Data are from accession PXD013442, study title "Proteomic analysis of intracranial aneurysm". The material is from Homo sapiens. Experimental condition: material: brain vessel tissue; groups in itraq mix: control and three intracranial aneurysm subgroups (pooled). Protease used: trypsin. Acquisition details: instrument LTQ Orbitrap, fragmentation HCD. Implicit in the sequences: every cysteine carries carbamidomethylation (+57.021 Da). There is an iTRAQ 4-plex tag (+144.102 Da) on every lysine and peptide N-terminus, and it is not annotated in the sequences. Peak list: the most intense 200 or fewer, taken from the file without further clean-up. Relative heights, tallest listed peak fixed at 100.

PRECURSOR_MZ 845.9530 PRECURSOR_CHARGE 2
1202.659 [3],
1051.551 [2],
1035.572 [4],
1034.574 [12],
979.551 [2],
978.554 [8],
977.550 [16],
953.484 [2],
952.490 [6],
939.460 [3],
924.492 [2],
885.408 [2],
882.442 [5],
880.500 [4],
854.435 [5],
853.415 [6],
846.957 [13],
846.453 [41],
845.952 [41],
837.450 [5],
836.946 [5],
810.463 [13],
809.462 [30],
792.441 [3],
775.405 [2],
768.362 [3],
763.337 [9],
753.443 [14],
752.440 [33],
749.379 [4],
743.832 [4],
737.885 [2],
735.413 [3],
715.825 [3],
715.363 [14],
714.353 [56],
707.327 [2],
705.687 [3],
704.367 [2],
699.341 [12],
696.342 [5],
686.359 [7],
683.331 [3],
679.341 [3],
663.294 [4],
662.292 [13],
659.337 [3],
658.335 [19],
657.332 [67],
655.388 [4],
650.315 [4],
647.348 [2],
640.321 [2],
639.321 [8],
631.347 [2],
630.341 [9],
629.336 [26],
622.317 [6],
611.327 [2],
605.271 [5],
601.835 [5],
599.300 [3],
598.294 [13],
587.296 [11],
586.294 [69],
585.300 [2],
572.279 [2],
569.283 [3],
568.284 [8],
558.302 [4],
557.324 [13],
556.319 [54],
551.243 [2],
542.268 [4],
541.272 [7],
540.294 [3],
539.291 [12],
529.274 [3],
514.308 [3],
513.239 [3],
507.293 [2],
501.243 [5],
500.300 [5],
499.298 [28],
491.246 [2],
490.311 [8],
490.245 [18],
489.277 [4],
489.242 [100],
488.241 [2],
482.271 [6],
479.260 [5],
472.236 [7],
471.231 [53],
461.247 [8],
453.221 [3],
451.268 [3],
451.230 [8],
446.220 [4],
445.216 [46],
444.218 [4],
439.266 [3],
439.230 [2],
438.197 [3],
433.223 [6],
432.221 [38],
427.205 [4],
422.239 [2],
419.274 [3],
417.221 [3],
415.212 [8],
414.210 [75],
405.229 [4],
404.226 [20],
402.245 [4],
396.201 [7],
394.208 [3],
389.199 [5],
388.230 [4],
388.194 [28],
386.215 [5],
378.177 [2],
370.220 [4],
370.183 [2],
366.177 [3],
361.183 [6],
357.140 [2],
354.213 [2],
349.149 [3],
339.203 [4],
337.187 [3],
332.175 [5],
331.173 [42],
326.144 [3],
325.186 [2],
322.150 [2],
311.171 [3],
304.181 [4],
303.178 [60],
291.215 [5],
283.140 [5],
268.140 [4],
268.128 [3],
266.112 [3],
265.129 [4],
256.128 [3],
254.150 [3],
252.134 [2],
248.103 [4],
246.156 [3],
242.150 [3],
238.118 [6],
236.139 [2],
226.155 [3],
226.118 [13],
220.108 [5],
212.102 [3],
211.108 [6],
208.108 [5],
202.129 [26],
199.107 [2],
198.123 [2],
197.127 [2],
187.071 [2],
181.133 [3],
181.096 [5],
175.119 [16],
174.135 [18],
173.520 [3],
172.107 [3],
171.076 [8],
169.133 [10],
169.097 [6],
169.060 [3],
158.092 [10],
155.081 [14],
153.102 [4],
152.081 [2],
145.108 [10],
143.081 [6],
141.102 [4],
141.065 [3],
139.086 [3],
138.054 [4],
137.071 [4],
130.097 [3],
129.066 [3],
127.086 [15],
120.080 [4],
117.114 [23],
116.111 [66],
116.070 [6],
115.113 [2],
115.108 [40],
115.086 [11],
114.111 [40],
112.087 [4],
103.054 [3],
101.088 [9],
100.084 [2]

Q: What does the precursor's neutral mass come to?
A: 1689.891 Da, i.e. (m/z − 1.00728) × 2.

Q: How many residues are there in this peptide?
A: 18 residues long.

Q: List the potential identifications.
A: GETGPAGPAGPVGPVGAR
Probability correct: 0.99

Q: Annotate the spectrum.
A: 112.09 [R-NH3 immonium]; 114.11 [reporter]; 115.11 [reporter]; 115.11 [reporter]; 116.11 [reporter]; 117.11 [reporter]; 127.09 [int. GP-CO]; 129.07 [int. AG]; 141.10 [int. PA-CO]; 145.11 [whole tag]; 155.08 [int. GP]; 158.09 [y(1)-NH3+]; 169.10 [int. PA]; 169.13 [int. PV-CO]; 174.14 [a(1)+]; 175.12 [y(1)+]; 197.13 [int. PV]; 202.13 [b(1)+]; 226.12 [int. GPA]; 238.12 [int. TGP-H2O]; 246.16 [y(2)+]; 254.15 [int. GPV]; 256.13 [int. TGP]; 283.14 [int. GPAG]; 303.18 [y(3)+]; 304.18 [y(3)+ isotope]; 311.17 [int. GPVG]; 325.19 [int. AGPV]; 331.17 [b(2)+]; 332.18 [b(2)+ isotope]; 394.21 [int. PAGPA]; 402.25 [y(4)+]; 404.23 [a(3)+]; 405.23 [a(3)+ isotope]; 414.21 [b(3)-H2O+]; 415.21 [b(3)-H2O+ isotope]; 422.24 [int. PAGPV]; 432.22 [b(3)+]; 433.22 [b(3)+ isotope]; 451.23 [int. PAGPAG]; 461.25 [a(4)+]; 471.23 [b(4)-H2O+]; 472.24 [b(4)-H2O+ isotope]; 479.26 [int. PAGPVG]; 482.27 [y(5)-NH3+]; 489.24 [b(4)+]; 489.28 [y(11)++]; 490.25 [b(4)+ isotope]; 491.25 [b(4)+ 2nd isotope]; 499.30 [y(5)+]; 500.30 [y(5)+ isotope]; 507.29 [int. PVGPVG]; 539.29 [y(6)-NH3+]; 540.29 [y(6)-NH3+ isotope]; 556.32 [y(6)+]; 557.32 [y(6)+ isotope]; 558.30 [a(5)+]; 568.28 [b(5)-H2O+]; 569.28 [b(5)-H2O+ isotope]; 586.29 [b(5)+]; 587.30 [b(5)+ isotope]; 601.84 [y(14)++]; 629.34 [a(6)+]; 630.34 [a(6)+ isotope]; 631.35 [a(6)+ 2nd isotope]; 639.32 [b(6)-H2O+]; 640.32 [b(6)-H2O+ isotope]; 655.39 [y(7)+]; 657.33 [b(6)+]; 658.34 [b(6)+ isotope]; 659.34 [b(6)+ 2nd isotope]; 686.36 [a(7)+]; 696.34 [b(7)-H2O+]; 714.35 [b(7)+]; 715.36 [b(7)+ isotope]; 735.41 [y(8)-NH3+]; 752.44 [y(8)+]; 753.44 [y(8)+ isotope]; 792.44 [y(9)-NH3+]; 809.46 [y(9)+]; 810.46 [y(9)+ isotope]; 836.95 [precursor-H2O++]; 837.45 [precursor-H2O++ isotope]; 845.95 [precursor++]; 846.45 [precursor++ isotope]; 846.96 [precursor++ 2nd isotope]; 880.50 [y(10)+]; 882.44 [b(9)+]; 939.46 [b(10)+]; 977.55 [y(11)+]; 978.55 [y(11)+ isotope]; 979.55 [y(11)+ 2nd isotope]; 1034.57 [y(12)+]; 1035.57 [y(12)+ isotope]; 1202.66 [y(14)+]

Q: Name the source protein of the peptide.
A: Collagen alpha-1(I) chain (COL1A1, P02452), residues 1067 to 1084.

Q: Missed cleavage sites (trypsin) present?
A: Missed cleavages: none.

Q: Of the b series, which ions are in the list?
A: b1, b2, b3, b4, b5, b6, b7, b9 and b10.

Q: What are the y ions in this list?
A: y1, y2, y3, y4, y5, y6, y7, y8, y9, y10, y11, y12 and y14.